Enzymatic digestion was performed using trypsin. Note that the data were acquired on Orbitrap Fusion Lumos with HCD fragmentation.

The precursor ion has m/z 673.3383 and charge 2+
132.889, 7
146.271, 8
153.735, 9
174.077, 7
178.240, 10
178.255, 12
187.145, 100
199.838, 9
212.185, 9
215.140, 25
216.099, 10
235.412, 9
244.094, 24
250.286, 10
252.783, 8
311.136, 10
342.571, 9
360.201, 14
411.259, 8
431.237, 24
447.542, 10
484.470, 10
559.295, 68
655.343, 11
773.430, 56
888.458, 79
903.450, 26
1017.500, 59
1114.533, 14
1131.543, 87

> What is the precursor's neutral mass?
1344.662 Da, which is the difference m/z − 1.00728 multiplied by 2.

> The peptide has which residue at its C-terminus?
Arginine, i.e. R.

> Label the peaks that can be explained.
y_3 +NAR: 360.201
y_4 +A: 431.237
y_5 +Q: 559.295
y_7 +TI: 773.430
y_8 +D: 888.458
y_9 +E: 1017.500
y_10 +N: 1131.543
b_2 +TL: 215.140
a_2: 187.145
internal NE-CO: 216.099
internal NE: 244.094

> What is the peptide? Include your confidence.
TLNEDTIQANAR
Posterior probability: 0.99

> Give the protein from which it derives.
Glucosamine-6-phosphate deaminase (T03F6.3, Q9XVJ2), residues 160 to 171.